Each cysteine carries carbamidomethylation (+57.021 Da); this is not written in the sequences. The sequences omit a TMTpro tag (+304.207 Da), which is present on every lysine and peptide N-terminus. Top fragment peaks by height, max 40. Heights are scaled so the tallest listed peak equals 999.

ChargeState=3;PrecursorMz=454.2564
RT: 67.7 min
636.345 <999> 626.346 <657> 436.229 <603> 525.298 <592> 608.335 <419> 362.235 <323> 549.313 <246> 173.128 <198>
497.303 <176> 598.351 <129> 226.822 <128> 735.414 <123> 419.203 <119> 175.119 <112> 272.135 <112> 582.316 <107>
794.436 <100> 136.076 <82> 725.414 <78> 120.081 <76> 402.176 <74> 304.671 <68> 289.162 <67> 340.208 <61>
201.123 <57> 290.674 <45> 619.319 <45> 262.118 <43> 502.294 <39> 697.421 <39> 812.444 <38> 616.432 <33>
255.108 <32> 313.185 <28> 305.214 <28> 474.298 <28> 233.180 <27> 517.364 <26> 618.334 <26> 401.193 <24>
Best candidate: GYTVSIFNR 99%
Modifications: only the fixed ones
Calculated mass: 1359.7471 Da
Matched intensity: 88%
Cleavages seen: 8 of 8
Measured neutral mass: 1359.747 Da
Fragment annotation:
175.12: y1
289.16: y2
436.23: y3
549.31: y4
636.35: y5
735.41: y6
362.24: b1
525.30: b2
626.35: b3
725.41: b4
812.44: b5
272.14: y2-NH3
419.20: y3-NH3
618.33: y5-H2O
619.32: y5-NH3
608.34: b3-H2O
794.44: b5-H2O
497.30: a2
598.35: a3
697.42: a4
173.13: TV-CO internal
201.12: TV internal
262.12: FN internal
120.08: immonium F
136.08: immonium Y
305.21: whole tag

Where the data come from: Proteins were proteolysed with trypsin. Instrument used: Orbitrap Fusion Lumos.